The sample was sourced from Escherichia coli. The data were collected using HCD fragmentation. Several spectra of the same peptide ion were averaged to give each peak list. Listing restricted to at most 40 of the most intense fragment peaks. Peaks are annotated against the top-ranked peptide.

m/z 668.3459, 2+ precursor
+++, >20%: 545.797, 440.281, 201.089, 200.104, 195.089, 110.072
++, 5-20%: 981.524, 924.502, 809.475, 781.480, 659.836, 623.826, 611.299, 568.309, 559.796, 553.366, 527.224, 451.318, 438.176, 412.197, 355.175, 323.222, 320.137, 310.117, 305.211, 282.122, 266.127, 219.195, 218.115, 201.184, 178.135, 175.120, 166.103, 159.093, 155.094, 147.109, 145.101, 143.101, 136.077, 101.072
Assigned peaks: 218.115 is y2, 355.175 is y3, 412.197 is y4, 527.224 is y5, 809.475 is b4, 924.502 is b5, 981.524 is b6, 559.796 is b7++, 623.826 is b8++, 200.104 is y2-H2O, 201.089 is y2-NH3, 781.480 is a4, 659.836 is precursor-NH3++, 195.089 is GH internal, 266.127 is HQ internal, 310.117 is N[Deamidated]GH internal, 438.176 is N[Deamidated]GHQ internal, 101.072 is Q immonium, 110.072 is H immonium, 136.077 is Y immonium, 305.211 is tag ion
Plausible peptides:
1. [iTRAQ8plex]-IDYIN[Deamidated]GHQA (very high, 99%)
Mods: an iTRAQ 8-plex tag on the N-terminus and deamidation on N5 | Elemental formula: C52[13C]7H90N15[15N]O19 | Explained intensity: 60% | From protein: Acyl carrier protein (acpP, P0A6A8) | Residues the ladder does not order: I1-I4